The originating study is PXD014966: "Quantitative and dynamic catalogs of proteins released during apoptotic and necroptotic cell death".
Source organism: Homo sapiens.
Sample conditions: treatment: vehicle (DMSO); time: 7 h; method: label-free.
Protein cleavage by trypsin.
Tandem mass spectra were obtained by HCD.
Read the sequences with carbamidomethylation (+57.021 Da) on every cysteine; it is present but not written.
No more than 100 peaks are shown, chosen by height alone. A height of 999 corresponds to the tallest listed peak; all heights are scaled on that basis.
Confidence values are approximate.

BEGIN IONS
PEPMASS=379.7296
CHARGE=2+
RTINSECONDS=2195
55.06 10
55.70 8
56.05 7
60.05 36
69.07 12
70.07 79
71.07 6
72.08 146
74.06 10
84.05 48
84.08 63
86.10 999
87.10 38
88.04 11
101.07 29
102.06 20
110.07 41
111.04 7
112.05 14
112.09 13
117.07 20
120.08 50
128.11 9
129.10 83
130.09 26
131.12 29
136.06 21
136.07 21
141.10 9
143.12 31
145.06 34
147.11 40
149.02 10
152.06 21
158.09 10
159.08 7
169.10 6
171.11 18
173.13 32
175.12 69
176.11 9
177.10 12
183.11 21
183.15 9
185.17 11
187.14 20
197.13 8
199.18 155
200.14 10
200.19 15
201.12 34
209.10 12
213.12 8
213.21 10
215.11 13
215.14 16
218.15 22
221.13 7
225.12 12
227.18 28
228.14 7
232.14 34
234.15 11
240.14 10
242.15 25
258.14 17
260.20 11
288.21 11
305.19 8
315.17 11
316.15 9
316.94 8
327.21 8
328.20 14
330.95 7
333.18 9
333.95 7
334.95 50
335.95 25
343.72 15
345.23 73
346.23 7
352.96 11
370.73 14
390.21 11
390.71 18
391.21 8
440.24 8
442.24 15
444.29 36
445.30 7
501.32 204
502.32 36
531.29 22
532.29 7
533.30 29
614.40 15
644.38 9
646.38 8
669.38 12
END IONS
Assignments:
| m/z | ion |
|---|---|
| 175.12 | y1 +R |
| 232.14 | y2 +G |
| 345.23 | y3 +I |
| 444.29 | y4 +V |
| 501.32 | y5 +G |
| 614.40 | y6 +L |
| 145.06 | b2 +SG |
| 258.14 | b3 +L |
| 315.17 | b4 +G |
| 158.09 | y1-NH3 |
| 215.11 | y2-NH3 |
| 328.20 | y3-NH3 |
| 240.14 | b3-H2O |
| 60.05 | a1 |
| 117.07 | a2 |
| 370.73 | p-H2O^2+ |
| 143.12 | int(GL-CO) |
| 171.11 | int(GL) |
| 228.14 | int(GLG) |
| 72.08 | V immonium |
| 86.10 | L/I immonium |
| 112.09 | R-NH3 immonium |
| 87.10 | L/I immonium M+1 |
| 346.23 | y3 M+1 |
| 445.30 | y4 M+1 |
| 502.32 | y5 M+1 |
Best candidate: SGLGVIGR
Confidence: secure
PTMs: none | Precursor mass error: +0.0 ppm | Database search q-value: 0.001 | Protein match: DNA topoisomerase 2-beta (TOP2B, Q02880) | Location: 492-499 | Species: Homo sapiens | Precursor neutral mass: 757.445 Da | Residues the ladder does not order: S1-G2